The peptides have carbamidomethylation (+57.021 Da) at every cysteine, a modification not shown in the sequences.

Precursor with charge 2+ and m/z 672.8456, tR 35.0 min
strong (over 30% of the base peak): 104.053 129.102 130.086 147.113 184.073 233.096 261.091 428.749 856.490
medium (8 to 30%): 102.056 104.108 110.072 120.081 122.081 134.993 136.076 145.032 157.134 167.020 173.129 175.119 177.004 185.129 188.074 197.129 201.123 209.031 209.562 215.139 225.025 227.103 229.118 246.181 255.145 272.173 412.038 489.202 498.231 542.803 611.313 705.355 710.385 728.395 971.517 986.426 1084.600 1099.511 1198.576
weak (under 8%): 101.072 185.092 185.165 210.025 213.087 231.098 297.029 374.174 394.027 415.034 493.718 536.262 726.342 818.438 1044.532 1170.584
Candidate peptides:
- MEIDPERDIVK (prob. 99%)
Molecular formula: C57H97N15O20S
Calculated monoisotopic mass: 1343.6755 Da
Share of listed intensity explained: 60%
Bonds covered: 6 of 10
Measured neutral mass: 1343.677 Da
Order not fixed by the main ion series: M1-E2, P5-D8
Matched peaks:
immonium E: 102.056
immonium M: 104.053
y1-H2O: 129.102
y1-NH3: 130.086
y1: 147.113
int. DP-CO: 185.092
int. ID-CO: 201.123
int. DP: 213.087
int. PE: 227.103
int. ID: 229.118
a2: 233.096
y2: 246.181
b2: 261.091
b3: 374.174
y7++: 428.749
b4: 489.202
b8++: 493.718
int. DPER: 498.231
y9++: 542.803
int. PERDI: 611.313
int. PERDIV: 710.385
y7: 856.490
y8: 971.517
b8: 986.426
y9: 1084.600
b9: 1099.511
a10: 1170.584
b10: 1198.576

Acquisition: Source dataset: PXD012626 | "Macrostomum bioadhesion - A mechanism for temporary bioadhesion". The specimen is from Macrostomum lignano. Experimental condition: strain: DV1. Proteolytic enzyme: trypsin. These are HCD spectra acquired on Q Exactive.